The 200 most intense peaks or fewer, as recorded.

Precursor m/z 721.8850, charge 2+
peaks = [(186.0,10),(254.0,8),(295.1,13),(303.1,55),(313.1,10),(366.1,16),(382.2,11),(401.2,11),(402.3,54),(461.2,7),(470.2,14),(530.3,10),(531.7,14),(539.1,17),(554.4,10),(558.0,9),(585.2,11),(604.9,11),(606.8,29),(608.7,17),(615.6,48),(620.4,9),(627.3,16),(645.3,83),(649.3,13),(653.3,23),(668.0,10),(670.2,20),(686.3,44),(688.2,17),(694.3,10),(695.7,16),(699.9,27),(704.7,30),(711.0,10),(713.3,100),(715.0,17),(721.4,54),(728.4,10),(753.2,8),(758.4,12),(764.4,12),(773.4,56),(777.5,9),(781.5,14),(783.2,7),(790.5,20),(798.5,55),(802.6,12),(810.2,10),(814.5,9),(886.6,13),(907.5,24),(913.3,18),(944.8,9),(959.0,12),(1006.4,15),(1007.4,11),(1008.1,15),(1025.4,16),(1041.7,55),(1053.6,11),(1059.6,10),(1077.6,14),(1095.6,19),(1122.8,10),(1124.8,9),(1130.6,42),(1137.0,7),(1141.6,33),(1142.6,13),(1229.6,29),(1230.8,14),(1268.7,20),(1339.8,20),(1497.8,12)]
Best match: NVVDEIQDQVQR
How sure: 99%
Modifications: none; Mass error: +27.2 ppm; Explained intensity: 42%; Cleavages seen: 9 of 11; Species: Desulfonema magnum
Ion assignments: 645.3 is y5, 773.4 is y6, 798.5 is b7, 303.1 is y2, 1041.7 is b9, 402.3 is y3, 615.6 is y10^2, 1130.6 is y9, 1229.6 is y10, 653.3 is b6-17, 1268.7 is b11, 670.2 is b6, 913.3 is b8, 539.1 is b5-18, 627.3 is y5-18, 781.5 is b7-17, 886.6 is y7, 295.1 is b3-18, 313.1 is b3, 530.3 is y4, 186.0 is a2

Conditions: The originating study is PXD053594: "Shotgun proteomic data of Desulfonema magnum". The sample was obtained from Desulfonema magnum str. Montpellier. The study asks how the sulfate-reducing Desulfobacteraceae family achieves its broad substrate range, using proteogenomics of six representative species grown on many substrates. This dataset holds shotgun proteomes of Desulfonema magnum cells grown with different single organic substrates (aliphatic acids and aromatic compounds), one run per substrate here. The sample: material: cells; medium: malate; extract: whole-cell lysate, in-solution tryptic digest (shotgun). Proteins were digested with trypsin. Note that the instrument was Bruker Daltonics amaZon series. The fragment scans are low resolution (about ±0.5 m/z).